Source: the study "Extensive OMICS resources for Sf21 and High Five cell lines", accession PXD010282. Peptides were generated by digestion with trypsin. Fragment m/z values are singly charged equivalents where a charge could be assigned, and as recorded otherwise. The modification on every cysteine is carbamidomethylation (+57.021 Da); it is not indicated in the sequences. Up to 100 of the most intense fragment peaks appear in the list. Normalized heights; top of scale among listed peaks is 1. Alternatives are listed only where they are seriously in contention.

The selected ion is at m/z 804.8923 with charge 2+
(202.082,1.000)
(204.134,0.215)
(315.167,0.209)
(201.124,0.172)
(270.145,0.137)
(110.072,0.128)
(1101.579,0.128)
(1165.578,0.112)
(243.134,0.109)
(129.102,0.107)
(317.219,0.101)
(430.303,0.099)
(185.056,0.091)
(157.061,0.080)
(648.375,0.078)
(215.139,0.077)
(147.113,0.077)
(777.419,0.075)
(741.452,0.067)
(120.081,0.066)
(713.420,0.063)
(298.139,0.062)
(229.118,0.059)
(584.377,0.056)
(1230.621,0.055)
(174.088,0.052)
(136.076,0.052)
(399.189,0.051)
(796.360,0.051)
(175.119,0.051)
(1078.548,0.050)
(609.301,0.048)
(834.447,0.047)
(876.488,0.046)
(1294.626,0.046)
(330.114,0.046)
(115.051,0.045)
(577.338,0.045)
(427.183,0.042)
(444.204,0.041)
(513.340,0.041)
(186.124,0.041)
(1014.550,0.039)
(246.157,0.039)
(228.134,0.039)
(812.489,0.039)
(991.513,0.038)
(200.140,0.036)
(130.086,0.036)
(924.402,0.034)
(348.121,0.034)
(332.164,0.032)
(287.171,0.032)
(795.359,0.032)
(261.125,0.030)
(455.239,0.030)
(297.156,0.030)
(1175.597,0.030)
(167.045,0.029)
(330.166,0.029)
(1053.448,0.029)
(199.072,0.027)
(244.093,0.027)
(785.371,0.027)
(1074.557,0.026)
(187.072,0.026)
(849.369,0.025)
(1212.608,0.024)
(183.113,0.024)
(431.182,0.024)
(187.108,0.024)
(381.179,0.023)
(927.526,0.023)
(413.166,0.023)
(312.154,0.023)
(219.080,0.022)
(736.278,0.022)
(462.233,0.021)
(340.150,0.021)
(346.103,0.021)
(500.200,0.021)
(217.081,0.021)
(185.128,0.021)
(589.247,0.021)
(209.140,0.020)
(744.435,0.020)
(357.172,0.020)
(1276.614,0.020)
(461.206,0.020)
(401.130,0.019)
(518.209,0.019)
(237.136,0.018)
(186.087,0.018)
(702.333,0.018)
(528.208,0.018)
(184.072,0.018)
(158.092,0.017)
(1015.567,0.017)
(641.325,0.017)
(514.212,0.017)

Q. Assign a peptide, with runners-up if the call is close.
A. SNLESSDVEAM(ox)LLGK - confident

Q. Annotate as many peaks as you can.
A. 147.113 = y1, 204.134 = y2, 317.219 = y3, 430.303 = y4, 577.338 = y5, 648.375 = y6, 777.419 = y7, 876.488 = y8, 991.513 = y9, 1078.548 = y10, 1165.578 = y11, 1294.626 = y12, 202.082 = b2, 315.167 = b3, 129.102 = y1-H2O, 130.086 = y1-NH3, 186.124 = y2-H2O, 187.108 = y2-NH3, 513.340 = y5-CH4SO, 584.377 = y6-CH4SO, 713.420 = y7-CH4SO, 812.489 = y8-CH4SO, 1014.550 = y10-CH4SO, 1101.579 = y11-CH4SO, 1230.621 = y12-CH4SO, 1276.614 = y12-H2O, 184.072 = b2-H2O, 185.056 = b2-NH3, 297.156 = b3-H2O, 298.139 = b3-NH3, 427.183 = b4-NH3, 514.212 = b5-NH3, 174.088 = a2, 287.171 = a3, 199.072 = internal ES-H2O, 200.140 = internal NL-CO, 201.124 = internal VE-CO, 215.139 = internal LE-CO, 217.081 = internal ES, 219.080 = internal AM(ox), 228.134 = internal NL, 229.118 = internal VE, 243.134 = internal LE, 261.125 = internal M(ox)L, 312.154 = internal LES-H2O, 330.114 = internal EAM(ox)-H2O, 330.166 = internal LES, 332.164 = internal AM(ox)L, 348.121 = internal EAM(ox), 461.206 = internal EAM(ox)L

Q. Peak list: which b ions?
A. b2 and b3.